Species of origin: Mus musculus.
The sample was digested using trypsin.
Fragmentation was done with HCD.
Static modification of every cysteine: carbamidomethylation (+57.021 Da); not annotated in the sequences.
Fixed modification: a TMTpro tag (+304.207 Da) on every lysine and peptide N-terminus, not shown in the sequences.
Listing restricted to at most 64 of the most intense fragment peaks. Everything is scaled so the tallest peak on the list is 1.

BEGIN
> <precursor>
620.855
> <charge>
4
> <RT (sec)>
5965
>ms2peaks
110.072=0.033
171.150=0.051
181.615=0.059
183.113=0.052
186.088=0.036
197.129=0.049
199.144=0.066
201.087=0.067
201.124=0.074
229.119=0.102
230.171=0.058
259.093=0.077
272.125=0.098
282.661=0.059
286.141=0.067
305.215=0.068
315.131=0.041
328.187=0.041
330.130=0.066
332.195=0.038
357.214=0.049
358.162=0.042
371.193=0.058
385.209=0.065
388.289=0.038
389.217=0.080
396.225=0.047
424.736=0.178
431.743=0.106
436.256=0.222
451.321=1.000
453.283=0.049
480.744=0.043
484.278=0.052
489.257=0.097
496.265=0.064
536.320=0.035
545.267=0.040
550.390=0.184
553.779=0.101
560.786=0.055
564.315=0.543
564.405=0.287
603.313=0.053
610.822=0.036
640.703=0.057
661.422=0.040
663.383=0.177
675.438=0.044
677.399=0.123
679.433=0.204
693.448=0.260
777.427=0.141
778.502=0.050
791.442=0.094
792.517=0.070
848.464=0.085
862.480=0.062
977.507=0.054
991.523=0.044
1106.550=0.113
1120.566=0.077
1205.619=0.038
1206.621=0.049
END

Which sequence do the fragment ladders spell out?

Taking the precursor at m/z 620.855 with its charge of 4+, we get a neutral mass of 2479.391 Da.

y series, C-terminal end first, starting from the mass of water plus a proton (19.018):
y1 451.321: +432.303 = K(+304.21)
y2 564.405: +113.084 = L/I
y3 693.448: +129.043 = E
y4 792.517: +99.069 = V
The gap from the last y ion to the whole peptide (MH+) is 1687.88, which corresponds to an unread stretch

Series: b; read from: N-terminus; start: a proton (1.007):
b1 436.256: +435.249 = M with the terminal +304.21
b2 564.315: +128.059 = Q
b3 663.383: +99.068 = V
b4 777.427: +114.044 = N
b5 848.464: +71.037 = A
b6 977.507: +129.043 = E
b7 1106.550: +129.043 = E
b8 1205.619: +99.069 = V

Between the cleavages of b 1205.619 and y 792.517, by the precursor mass: 483.27 = an unread stretch

Together the steps give MQVNAEEV[483.27 Da]VELK, with each open stretch written as its mass. Any L could be I.

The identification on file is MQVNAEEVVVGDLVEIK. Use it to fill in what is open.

Gap 483.27 -> VVGDL (483.269)
Peptide mass: 2479.385 Da (calculated).

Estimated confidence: confident, 99%
Annotated peaks: y1 = 451.321; b2 = 564.315; y2 = 564.405; y3 = 693.448; b1 = 436.256; b3 = 663.383; b4 = 777.427; b7 = 1106.550; int EV = 229.119; int VGD = 272.125; b5 = 848.464; int EE = 259.093; int EV-CO = 201.124; y4 = 792.517; intact tag = 305.215; int AE = 201.087; int GDL = 286.141; int AEE = 330.130; int VV = 199.144; int VGDL = 385.209; int VVGD = 371.193; b6 = 977.507; int VV-CO = 171.150; b8 13C = 1206.621; y3-H2O = 675.438; int EEV = 358.162; int EVV = 328.187; int NAE = 315.131; b8 = 1205.619; int NA = 186.088; a2 = 536.320